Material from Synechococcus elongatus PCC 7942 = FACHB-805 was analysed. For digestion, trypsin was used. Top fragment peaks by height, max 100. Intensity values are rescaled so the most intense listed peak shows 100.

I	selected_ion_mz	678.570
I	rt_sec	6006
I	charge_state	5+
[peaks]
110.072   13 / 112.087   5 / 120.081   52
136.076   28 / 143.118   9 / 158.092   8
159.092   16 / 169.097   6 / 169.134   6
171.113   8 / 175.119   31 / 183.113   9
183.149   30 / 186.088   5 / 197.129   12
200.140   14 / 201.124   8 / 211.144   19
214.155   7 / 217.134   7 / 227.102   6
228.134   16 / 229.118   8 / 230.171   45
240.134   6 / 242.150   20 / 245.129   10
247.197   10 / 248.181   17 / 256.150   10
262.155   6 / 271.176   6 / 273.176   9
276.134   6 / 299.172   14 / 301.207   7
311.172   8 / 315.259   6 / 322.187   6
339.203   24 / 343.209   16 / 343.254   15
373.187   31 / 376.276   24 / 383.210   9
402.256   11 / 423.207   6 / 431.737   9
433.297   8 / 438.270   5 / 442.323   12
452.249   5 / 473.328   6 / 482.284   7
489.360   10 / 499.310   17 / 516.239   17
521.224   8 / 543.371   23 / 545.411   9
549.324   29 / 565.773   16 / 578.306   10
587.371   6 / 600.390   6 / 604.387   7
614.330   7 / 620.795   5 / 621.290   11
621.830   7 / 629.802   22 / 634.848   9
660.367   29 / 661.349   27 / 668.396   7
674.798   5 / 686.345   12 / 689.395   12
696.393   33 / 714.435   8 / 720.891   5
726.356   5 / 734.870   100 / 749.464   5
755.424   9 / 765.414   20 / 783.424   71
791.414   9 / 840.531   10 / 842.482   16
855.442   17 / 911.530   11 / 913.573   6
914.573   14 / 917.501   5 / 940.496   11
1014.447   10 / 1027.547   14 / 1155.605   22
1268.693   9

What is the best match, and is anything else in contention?
[TMT6plex]-ATFFSPFQIQLGLGAIPLQVGEAC[Carbamidomethyl]DRPAR (confident, 99%)

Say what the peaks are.
112.087 [R-NH3 immonium], 120.081 [F immonium], 143.118 [int. LG-CO], 158.092 [y1-NH3], 169.097 [int. PA], 171.113 [int. LG], 175.119 [y1], 183.149 [int. IP-CO], 200.140 [int. QV-CO], 211.144 [int. IP], 214.155 [int. QI-CO], 217.134 [int. PF-CO], 228.134 [int. QV], 230.171 [cleaved tag], 242.150 [int. QI], 245.129 [int. PF], 276.134 [int. FQ], 299.172 [int. QLG], 301.207 [b1], 339.203 [int. PLQ], 343.209 [y3], 373.187 [int. PFQ], 402.256 [b2], 423.207 [y7^2], 438.270 [int. PLQV], 482.284 [y4-NH3], 499.310 [y4], 516.239 [y9^2], 549.324 [b3], 565.773 [y10^2], 614.330 [int. PFQIQ], 620.795 [y11-H2O^2], 621.290 [y11-NH3^2], 629.802 [y11^2], 668.396 [a4], 686.345 [y12^2], 696.393 [b4], 726.356 [y13-NH3^2], 734.870 [y13^2], 765.414 [b5-H2O], 783.424 [b5], 791.414 [y14^2], 855.442 [y16^2], 940.496 [y18^2], 1014.447 [y9-NH3], 1027.547 [b7], 1155.605 [b8], 1268.693 [b9]
Likely also present: [TMT6plex]-SLGINPENYSLMEIDLGSLASVR (4+), giving 600.390 [b4], 689.395 [y7], 714.435 [b5], 917.501 [y9]